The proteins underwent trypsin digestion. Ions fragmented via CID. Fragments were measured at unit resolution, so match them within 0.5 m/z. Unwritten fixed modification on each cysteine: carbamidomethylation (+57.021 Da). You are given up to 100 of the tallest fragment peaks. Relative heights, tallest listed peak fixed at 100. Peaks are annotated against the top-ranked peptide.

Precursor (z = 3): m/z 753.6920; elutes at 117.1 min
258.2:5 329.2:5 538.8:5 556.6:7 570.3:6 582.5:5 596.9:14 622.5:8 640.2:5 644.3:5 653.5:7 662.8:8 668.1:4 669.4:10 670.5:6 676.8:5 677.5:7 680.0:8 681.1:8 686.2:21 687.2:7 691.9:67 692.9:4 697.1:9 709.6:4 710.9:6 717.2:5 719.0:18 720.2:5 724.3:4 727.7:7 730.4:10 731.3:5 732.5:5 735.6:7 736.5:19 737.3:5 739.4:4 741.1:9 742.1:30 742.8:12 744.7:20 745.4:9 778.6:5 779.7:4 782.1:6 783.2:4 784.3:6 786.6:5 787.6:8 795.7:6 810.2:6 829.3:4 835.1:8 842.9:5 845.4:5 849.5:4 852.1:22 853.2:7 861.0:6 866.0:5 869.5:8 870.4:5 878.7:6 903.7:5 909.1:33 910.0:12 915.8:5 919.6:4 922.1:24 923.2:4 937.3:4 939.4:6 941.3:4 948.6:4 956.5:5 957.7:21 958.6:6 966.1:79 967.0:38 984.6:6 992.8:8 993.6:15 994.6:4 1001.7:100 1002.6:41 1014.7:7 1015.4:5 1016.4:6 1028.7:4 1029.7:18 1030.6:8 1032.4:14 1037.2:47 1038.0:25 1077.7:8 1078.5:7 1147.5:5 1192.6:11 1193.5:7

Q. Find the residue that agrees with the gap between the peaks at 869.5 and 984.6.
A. The residue mass of aspartate (D) is 115.0, which matches the gap of 115.1.

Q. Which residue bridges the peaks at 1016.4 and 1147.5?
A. Gap: 131.1 | Match: methionine (M) | Residue mass: 131.0

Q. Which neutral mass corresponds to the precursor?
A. It comes to 2258.054 Da, via (m/z − 1.00728) × 3.

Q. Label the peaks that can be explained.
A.
570.3 → y4
669.4 → y5
869.5 → y7
984.6 → y8
622.5 → y10^2
680.0 → y11^2
787.6 → y13^2
852.1 → y14^2
909.1 → y15^2
966.1 → y16^2
1001.7 → y17^2
1037.2 → y18^2
691.9 → y18^3
258.2 → b3
329.2 → b4
686.2 → b7
1016.4 → b10
1147.5 → b11
730.4 → y12^2 or b14-H2O^2
687.2 → b7 isotope
870.4 → y7 isotope

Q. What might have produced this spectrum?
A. DAAANNENTDMKDSLVFYLK, 99%

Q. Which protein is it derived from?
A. 14-3-3 protein zeta (CGI_10014966, K1P9N7), residues 118 to 137.

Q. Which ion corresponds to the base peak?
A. mz=1001.7; ion=y17^2; description=the last 17 residues (ANNENTDMKDSLVFYLK), charge 2+